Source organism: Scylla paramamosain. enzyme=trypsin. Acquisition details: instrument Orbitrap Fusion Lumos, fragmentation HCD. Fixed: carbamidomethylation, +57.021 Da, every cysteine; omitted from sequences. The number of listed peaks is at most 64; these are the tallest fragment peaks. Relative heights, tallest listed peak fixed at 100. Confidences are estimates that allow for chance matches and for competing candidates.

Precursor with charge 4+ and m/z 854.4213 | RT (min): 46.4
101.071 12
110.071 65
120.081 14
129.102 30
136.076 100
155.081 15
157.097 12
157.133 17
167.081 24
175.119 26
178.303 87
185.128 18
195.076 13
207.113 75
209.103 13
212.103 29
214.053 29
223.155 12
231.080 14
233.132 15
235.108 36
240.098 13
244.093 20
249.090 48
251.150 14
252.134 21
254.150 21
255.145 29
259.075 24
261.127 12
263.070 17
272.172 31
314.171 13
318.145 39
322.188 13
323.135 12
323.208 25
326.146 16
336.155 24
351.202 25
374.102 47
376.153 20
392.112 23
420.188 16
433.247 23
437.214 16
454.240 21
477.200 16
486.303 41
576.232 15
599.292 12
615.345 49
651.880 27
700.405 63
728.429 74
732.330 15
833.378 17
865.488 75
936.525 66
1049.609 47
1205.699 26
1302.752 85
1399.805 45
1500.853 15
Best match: AYTM(ox)LDQQTDPNNKYDTPPGVLAHLETLPR (prob. 85%)
Chemical formula: C149H232N40O50S
Calculated mass: 3413.6562 Da
Precursor mass error: -0.0 ppm
Bonds covered: 14 of 29
Source protein: Cryptocyanin (O3P69_003807, A0AAW0UDJ7)
Residues: 371-400
Organism: Scylla paramamosain
Neutral mass: 3413.656 Da
Stretches of unproven order: A1-Y2, M4-D16, G20-V21, T27-L28
Fragment matches:
101.071 12 immonium Q
110.071 65 immonium H
120.081 14 none
129.102 30 int(GV-CO)
136.076 100 immonium Y
155.081 15 int(PG)
157.097 12 int(GV)
157.133 17 int(LA-CO)
167.081 24 none
175.119 26 y1
178.303 87 none
185.128 18 int(LA)
195.076 13 none
207.113 75 a2
209.103 13 int(AH)
212.103 29 int(PN)
214.053 29 none
223.155 12 int(HL-CO)
231.080 14 int(TM(ox)-H2O)
233.132 15 int(M(ox)L-CO)
235.108 36 b2
240.098 13 none
244.093 20 int(DQ)
249.090 48 int(TM(ox))
251.150 14 int(HL)
252.134 21 int(PPG)
254.150 21 int(PGV)
255.145 29 y2-NH3
259.075 24 none
261.127 12 int(M(ox)L)
263.070 17 none
272.172 31 y2
314.171 13 none
318.145 39 b3-H2O
322.188 13 int(LAH)
323.135 12 none
323.208 25 none
326.146 16 int(PNN)
336.155 24 b3
351.202 25 int(PPGV)
374.102 47 none
376.153 20 int(M(ox)LD)
392.112 23 none
420.188 16 none
433.247 23 y7^2
437.214 16 none
454.240 21 int(PNNK)
477.200 16 int(TM(ox)LD)
486.303 41 y4
576.232 15 none
599.292 12 none
615.345 49 y5
651.880 27 y12^2
700.405 63 y13^2
728.429 74 y6
732.330 15 int(PNNKYD)
833.378 17 none
865.488 75 y7
936.525 66 y8
1049.609 47 y9
1205.699 26 y11
1302.752 85 y12
1399.805 45 y13
1500.853 15 y14